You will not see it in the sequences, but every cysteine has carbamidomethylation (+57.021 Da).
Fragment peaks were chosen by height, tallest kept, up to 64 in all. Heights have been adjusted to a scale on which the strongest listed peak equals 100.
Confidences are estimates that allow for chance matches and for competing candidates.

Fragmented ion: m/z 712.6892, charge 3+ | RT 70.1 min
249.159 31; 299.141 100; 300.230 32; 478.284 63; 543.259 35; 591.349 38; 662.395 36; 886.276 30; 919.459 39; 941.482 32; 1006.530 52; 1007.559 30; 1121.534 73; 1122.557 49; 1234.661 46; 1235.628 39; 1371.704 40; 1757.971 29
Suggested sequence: YYPAGNVHLDSEQALGFVR
Confidence: 90%
Also possible: none in contention
Modifications: none
Elemental formula: C97H142N26O29
Precursor mass error: +1.0 ppm
Cleavages seen: 5 of 18
Organism: Streptococcus pneumoniae
Measured neutral mass: 2135.046 Da
Interpreted peaks:
249.159 31 n/a; 299.141 100 a2; 300.230 32 n/a; 478.284 63 y4; 543.259 35 n/a; 591.349 38 n/a; 662.395 36 y6; 886.276 30 n/a; 919.459 39 n/a; 941.482 32 n/a; 1006.530 52 y9; 1007.559 30 n/a; 1121.534 73 n/a; 1122.557 49 n/a; 1234.661 46 y11; 1235.628 39 n/a; 1371.704 40 y12; 1757.971 29 n/a

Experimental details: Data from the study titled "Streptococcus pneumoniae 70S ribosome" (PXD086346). organism=Streptococcus pneumoniae TIGR4. Experimental condition: strain: TIGR4; material: purified 70S ribosome; genotype: wild type; extract: in-gel trypsin digest, three gel slices. Digested with trypsin. Analysis was carried out on Q Exactive HF.